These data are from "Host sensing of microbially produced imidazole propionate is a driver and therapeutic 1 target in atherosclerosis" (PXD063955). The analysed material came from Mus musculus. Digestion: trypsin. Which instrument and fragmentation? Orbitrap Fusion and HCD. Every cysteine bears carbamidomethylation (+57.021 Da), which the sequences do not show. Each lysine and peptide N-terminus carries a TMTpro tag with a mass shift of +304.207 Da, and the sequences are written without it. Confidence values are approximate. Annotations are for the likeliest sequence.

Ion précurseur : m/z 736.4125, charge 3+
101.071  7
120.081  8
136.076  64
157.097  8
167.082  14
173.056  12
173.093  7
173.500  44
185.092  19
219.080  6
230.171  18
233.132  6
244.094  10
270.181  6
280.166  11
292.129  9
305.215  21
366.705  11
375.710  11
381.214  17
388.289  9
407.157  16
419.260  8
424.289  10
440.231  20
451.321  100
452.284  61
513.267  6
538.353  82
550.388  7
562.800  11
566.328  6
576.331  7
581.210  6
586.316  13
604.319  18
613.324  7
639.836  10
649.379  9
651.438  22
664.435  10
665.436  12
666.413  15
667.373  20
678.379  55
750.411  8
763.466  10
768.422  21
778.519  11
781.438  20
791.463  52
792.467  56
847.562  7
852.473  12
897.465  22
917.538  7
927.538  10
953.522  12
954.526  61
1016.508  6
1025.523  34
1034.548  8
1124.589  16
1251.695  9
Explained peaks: 101.071 Q immonium, 120.081 F immonium, 305.215 tag ion, 419.260 b1, 451.321 y1, 538.353 y2, 566.328 b2, 651.438 y3, 667.373 b3, 750.411 b4-H2O, 768.422 b4, 847.562 y5-CH4SO, 897.465 b5, 1025.523 b6, 1124.589 b7
Match: NFTTEQVTAM(+15.99)LLSK
Confidence in the match: 99%
Close rivals: -
PTMs: oxidation on M10
Molecular formula: C85[13C]14H165N19[15N]4O30S
Theoretical neutral mass: 2206.2165 Da
Precursor mass error: -0.4 ppm
Explained intensity: 31%
Cleavages seen: 10 of 13
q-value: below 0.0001
From protein: Heat shock 70 kDa protein 4 (Hspa4, Q61316)
Protein positions: 111-124
Neutral mass: 2206.216 Da
Order taken from the database: T8-L11
Further peaks fit a co-eluting peptide: FPEIYPSITADQSK/3 at m/z 735.41, with 666.413 y3, 678.379 b3, 781.438 y4, 791.463 b4, 852.473 y5, 953.522 y6, 954.526 b5, 1251.695 b8